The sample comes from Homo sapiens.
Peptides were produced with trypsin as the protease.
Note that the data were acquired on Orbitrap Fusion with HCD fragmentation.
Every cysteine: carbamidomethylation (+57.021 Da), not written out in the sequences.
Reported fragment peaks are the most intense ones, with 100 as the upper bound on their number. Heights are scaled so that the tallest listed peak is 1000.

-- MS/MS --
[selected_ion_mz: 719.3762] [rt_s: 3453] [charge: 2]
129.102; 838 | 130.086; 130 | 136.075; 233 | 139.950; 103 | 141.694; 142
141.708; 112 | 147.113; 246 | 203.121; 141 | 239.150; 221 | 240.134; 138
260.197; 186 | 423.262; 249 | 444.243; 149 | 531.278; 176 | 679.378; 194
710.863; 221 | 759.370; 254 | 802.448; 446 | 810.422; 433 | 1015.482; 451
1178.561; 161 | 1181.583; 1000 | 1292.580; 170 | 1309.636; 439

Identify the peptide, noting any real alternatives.
1. KQEELMQQYLK (0.99)

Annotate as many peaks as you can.
1181.583: y9+ | 129.102: y1-H2O+ | 1015.482: b8+ | 1309.636: y10+ | 810.422: y6+ | 759.370: b6+ | 423.262: y3+ | 147.113: y1+ | 136.075: Y immonium | 239.150: b2-H2O+ | 710.863: p-NH3++ | 679.378: y5+ | 260.197: y2+ | 1178.561: b9+ | 240.134: b2-NH3+ | 130.086: y1-NH3+

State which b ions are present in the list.
b6, b8 and b9.